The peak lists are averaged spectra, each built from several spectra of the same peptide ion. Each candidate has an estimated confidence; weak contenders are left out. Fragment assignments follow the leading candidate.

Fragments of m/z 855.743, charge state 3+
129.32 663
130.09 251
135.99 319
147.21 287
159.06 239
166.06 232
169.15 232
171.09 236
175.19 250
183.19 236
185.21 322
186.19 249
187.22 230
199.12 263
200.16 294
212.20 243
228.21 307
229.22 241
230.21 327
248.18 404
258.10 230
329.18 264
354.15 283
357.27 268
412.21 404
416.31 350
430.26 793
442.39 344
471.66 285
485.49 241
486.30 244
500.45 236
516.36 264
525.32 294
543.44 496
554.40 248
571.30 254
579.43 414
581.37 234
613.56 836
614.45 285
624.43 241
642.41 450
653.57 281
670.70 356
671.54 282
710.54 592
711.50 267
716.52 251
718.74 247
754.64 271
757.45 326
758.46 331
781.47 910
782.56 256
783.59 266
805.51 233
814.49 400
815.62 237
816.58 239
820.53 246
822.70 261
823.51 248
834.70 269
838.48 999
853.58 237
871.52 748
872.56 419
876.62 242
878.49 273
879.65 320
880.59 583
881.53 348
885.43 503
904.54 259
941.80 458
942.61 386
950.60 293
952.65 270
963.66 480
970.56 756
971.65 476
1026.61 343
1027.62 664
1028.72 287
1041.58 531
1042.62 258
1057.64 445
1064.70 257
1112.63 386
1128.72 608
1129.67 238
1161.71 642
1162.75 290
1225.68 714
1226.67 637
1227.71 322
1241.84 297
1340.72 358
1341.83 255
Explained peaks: 147.21 y1 +K, 248.18 y2 +T, 579.43 y5 +SML, 710.54 y6 +M, 781.47 y7 +A, 880.59 y8 +V, 1027.62 y9 +M(ox), 1128.72 y10 +T, 1225.68 y11 +P, 670.70 y12++ +N, 876.62 y17++, 430.26 b3 +EYH, 543.44 b4 +L, 642.41 b5 +V, 757.45 b6 +D, 814.49 b7 +G, 871.52 b8 +G, 970.56 b9 +V, 1041.58 b10 +A, 1112.63 b11 +A, 1340.72 b13 +NN, 412.21 b3-H2O, 525.32 b4-H2O, 624.43 b5-H2O, 853.58 b8-H2O, 952.65 b9-H2O, 834.70 b16-H2O++, 711.50 y6 isotope, 782.56 y7 isotope, 815.62 b7 isotope, 872.56 b8 isotope, 881.53 y8 isotope, 971.65 b9 isotope, 1028.72 y9 isotope, 1042.62 b10 isotope, 1129.67 y10 isotope, 1341.83 b13 isotope
Best hit: EYHLVDGGVAANNPTM(ox)VAMSMLTK [99%]
Modifications: oxidation on M16
Molecular formula: C109H177N29O36S3
Theoretical neutral mass: 2564.2073 Da
Intensity explained: 44%
Backbone bonds with an ion: 19 of 23
Order not fixed by the main ion series: E1-H3, S20-L22

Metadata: Organism of origin: Zea mays. Fragmentation method: HCD. Fragment tolerance: 0.5 m/z.